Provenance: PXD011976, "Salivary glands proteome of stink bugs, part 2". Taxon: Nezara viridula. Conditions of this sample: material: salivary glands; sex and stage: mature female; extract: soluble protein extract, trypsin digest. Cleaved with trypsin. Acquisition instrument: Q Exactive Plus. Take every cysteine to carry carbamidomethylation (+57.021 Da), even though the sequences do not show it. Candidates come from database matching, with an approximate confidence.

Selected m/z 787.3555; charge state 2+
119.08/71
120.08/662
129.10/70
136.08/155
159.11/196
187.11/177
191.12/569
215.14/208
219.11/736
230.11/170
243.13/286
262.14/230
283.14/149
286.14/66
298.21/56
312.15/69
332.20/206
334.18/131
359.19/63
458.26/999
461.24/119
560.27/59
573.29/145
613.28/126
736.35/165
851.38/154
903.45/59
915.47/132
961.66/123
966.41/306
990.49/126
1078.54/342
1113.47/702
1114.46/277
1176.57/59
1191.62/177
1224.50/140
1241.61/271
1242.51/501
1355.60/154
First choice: AFIEFDDYDPVDK
Assignment confidence: 99%
Formula: C73H100N14O25
Precursor mass error: -1.2 ppm
Intensity explained: 70%
Measured neutral mass: 1572.696 Da
Peptide ends: one end was not made by the enzyme
Residues the ladder does not order: A1-F2, P10-V11, D12-K13
Assignments:
m/z 262.14: y2
m/z 458.26: y4
m/z 573.29: y5
m/z 736.35: y6
m/z 851.38: y7
m/z 966.41: y8
m/z 1113.47: y9
m/z 1242.51: y10
m/z 1355.60: y11
m/z 219.11: b2
m/z 332.20: b3
m/z 461.24: b4
m/z 129.10: y1-H2O
m/z 1224.50: y10-H2O
m/z 191.12: a2
m/z 215.14: int IE-CO
m/z 243.13: int IE
m/z 312.15: int DPV
m/z 120.08: imm(F)
m/z 136.08: imm(Y)